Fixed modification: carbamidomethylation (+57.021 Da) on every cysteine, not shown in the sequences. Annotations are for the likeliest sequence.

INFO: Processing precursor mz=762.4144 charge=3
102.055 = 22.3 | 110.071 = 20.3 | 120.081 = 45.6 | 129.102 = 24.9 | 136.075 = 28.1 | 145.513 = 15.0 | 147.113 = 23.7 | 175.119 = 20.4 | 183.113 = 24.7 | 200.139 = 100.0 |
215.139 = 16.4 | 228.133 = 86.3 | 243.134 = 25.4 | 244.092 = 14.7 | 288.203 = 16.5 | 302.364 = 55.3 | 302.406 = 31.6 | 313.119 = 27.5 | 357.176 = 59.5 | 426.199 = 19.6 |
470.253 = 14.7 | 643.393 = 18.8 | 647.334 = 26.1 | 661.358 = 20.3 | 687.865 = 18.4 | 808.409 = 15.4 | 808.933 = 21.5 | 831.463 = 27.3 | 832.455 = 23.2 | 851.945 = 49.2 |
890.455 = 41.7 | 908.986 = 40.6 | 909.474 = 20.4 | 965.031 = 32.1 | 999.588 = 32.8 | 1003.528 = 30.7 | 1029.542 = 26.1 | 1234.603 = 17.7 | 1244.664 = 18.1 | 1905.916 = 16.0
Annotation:
102.055	Imm-E
175.119	y1
200.139	a2
215.139	LE-CO internal
228.133	b2
243.134	LE internal
288.203	y2
357.176	b3
470.253	b4
647.334	y5
808.409	y13++
851.945	y14++
890.455	y7
965.031	y16++
1003.528	y8
1029.542	y17++
1244.664	y10
Proposed sequence: NLELLSEIEQLIKDTEELR (confidence 0.99)
PTMs: none | Chemical formula: C99H169N25O36 | Calculated mass: 2284.2162 Da | Precursor error: +2.3 ppm | Observed mass: 2284.221 Da

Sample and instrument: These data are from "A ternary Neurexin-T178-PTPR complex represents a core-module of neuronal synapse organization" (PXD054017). Organisms in this study: Mus musculus and Rattus norvegicus. Sample conditions: material: brain membrane fraction; treatment: none (input membranes); method: Q Exactive HF-X, HCD top25. Protease: trypsin. The spectra were recorded with HCD fragmentation.